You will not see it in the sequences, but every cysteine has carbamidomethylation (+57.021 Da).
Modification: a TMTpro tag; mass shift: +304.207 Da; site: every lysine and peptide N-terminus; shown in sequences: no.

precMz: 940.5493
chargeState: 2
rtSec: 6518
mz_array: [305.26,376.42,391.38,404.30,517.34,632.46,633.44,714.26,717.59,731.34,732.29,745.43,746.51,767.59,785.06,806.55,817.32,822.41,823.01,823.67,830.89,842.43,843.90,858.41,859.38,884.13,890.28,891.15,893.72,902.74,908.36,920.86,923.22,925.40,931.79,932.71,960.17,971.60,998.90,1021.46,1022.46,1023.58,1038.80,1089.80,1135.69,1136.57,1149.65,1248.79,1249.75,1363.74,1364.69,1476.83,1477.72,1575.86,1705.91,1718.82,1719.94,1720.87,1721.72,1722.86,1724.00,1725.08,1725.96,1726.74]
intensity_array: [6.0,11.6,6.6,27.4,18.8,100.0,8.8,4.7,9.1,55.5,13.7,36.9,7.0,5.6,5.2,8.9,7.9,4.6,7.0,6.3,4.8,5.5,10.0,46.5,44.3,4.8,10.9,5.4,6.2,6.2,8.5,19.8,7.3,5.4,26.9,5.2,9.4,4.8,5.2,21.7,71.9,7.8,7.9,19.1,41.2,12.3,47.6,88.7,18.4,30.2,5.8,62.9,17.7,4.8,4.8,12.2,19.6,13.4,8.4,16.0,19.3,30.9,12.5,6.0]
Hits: {"VLDIIYQPQAIFR": "99%"}
PTMs: only the fixed ones | Theoretical neutral mass: 1879.0892 Da | Mass error: -2.7 ppm | Cleavages seen: 8 of 12 | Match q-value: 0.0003 | Precursor neutral mass: 1879.084 Da
Fragment matches: b3+ at 632.46 | y10+ at 1248.79 | y8+ at 1022.46 | y12+ at 1476.83 | y6+ at 731.34 | b7+ at 1149.65 | b5+ at 858.41 | y9+ at 1135.69 | b4+ at 745.43 | y11+ at 1363.74 | b1+ at 404.30 | prec-H2O++ at 931.79 | b6+ at 1021.46 | b2+ at 517.34 | y10+ 13C at 1249.75 | y12+ 13C at 1477.72 | y6+ 13C at 732.29 | y9+ 13C at 1136.57 | a1+ at 376.42 | a4+ at 717.59 | b3+ 13C at 633.44 | y8+ 13C at 1023.58 | b4+ 13C at 746.51 | y2-NH3+ at 305.26 | y11+ 13C at 1364.69 | y7-NH3+ at 842.43 | b12+ at 1705.91 | y6-NH3+ at 714.26

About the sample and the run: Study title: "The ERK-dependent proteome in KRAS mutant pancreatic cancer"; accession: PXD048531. The sample analysed here came from Homo sapiens. Urea lysis, reduction/alkylation, LysC/trypsin digestion, TMTpro 16-plex labelling, high-pH RP fractionation (24 proteome fractions; Fe-NTA then TiO2 phosphoenrichment), nanoLC C18 120 min on Orbitrap Fusion Lumos, SPS-MS3 for proteome, HCD MS2 for phosphoproteome. The digestion used trypsin. Acquired on Orbitrap Fusion Lumos with CID. MS2 resolution: low (0.5 m/z tolerance).